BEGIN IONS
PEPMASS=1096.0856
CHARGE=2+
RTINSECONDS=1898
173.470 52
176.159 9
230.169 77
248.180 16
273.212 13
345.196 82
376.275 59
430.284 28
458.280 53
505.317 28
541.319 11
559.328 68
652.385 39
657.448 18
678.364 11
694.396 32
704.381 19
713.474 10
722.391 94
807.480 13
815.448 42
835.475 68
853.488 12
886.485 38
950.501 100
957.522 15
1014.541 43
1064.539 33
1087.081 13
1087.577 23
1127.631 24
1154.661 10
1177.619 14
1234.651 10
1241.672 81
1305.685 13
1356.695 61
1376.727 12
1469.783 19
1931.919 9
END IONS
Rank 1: [+229.1629]-DITYLN[+0.9840]NLGAAYFEK[+229.1629] [firm]
Modified residues: a TMT 6/10/11-plex tag on the N-terminus, deamidation on N6 and a TMT 6/10/11-plex tag on K15
Precursor mass error: -2.2 ppm
Share of listed intensity explained: 88%
Bonds covered: 14 of 14
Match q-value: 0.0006
Source protein: Putative heat shock protein (CTHT_0055270, G0SBY8)
Order taken from the database: none
Fragment ions: cleaved tag 230.17; b1 345.20; y1 376.28; a2 430.28; b2 458.28; y2 505.32; b3-H2O 541.32; b3 559.33; y3 652.39; a4 694.40; b4-H2O 704.38; b4 722.39; a5 807.48; y4 815.45; b5 835.48; y5 886.49; b6 950.50; y6 957.52; y7 1014.54; b7 1064.54; precursor-H2O++ 1087.08; precursor-NH3++ 1087.58; y8 1127.63; b8 1177.62; b9 1234.65; y9 1241.67; b10 1305.69; y10 1356.70; b11 1376.73; y11 1469.78

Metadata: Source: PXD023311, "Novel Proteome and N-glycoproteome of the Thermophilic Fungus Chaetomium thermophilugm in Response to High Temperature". The sample comes from Thermochaetoides thermophila. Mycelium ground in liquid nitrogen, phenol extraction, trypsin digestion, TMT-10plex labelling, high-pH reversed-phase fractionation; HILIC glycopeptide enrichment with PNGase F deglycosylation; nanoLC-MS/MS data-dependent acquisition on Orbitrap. Recorded for this sample: strain: CGMCC 3.17990; material: mycelium; medium: CCM medium; time: 3 days growth; temperature: 30, 50 and 55 °C mixed in one TMT set; fraction: 1. The digestion used trypsin. MS/MS on Q Exactive Plus, fragmentation by HCD.